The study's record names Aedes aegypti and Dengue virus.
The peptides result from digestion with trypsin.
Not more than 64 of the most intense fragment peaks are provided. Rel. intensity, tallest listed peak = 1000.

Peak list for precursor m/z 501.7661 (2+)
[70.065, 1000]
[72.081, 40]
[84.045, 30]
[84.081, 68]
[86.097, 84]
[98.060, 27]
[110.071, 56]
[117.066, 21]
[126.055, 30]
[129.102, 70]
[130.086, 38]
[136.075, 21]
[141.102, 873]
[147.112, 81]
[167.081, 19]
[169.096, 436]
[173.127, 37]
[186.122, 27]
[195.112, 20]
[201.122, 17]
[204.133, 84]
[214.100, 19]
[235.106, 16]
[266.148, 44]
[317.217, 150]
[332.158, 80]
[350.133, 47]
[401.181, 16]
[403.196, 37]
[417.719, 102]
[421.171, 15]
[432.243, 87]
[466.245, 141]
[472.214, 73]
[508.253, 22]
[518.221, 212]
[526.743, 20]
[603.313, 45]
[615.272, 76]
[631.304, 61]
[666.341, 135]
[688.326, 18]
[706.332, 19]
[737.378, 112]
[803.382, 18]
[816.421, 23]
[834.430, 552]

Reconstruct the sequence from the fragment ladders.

Neutral mass 1001.518 Da (precursor m/z 501.7661, 2+).

The y-ion series, read from the C-terminus, with a start of 19.018 (water plus a proton):
y1 147.112: +128.094 = K
y2 204.133: +57.021 = G
y3 317.217: +113.084 = L/I
y4 432.243: +115.026 = D
y6 666.341: +234.098 = possibly A + Y, or F + S, or H + P (order not shown)
y7 737.378: +71.037 = A
y8 834.430: +97.052 = P
Difference between MH+ and the last y ion: 168.09 = possibly A + P (order not shown)

b ions in order from the N-terminus, measured from a proton (1.007):
b2 169.096: +168.089 = possibly A + P (order not shown)
b3 266.148: +97.052 = P

What the steps support is [168.089 Da]PA[234.098 Da]DLGK; they leave the rest open. Each L may be isoleucine.

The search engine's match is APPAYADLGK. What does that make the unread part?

AP weighs 168.090, for the gap of 168.089.
YA weighs 234.100, for the gap of 234.098.
Its calculated mass is 1001.518 Da, and the precursor gives 1001.518.

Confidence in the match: almost certain
Fragment assignments:
147.112 y1
204.133 y2
317.217 y3
432.243 y4
666.341 y6
737.378 y7
834.430 y8
417.719 y8²⁺
466.245 y9²⁺
169.096 b2
266.148 b3
129.102 y1-H2O
130.086 y1-NH3
186.122 y2-H2O
816.421 y8-H2O
141.102 a2
195.112 int(PP)
235.106 int(AY)
332.158 int(PAY)
350.133 int(YAD)
403.196 int(PAYA)
421.171 int(AYAD)
518.221 int(PAYAD)
615.272 int(PPAYAD)
631.304 int(PAYADL)
70.065 imm(P)
84.081 imm(K-NH3)
86.097 imm(L/I)
136.075 imm(Y)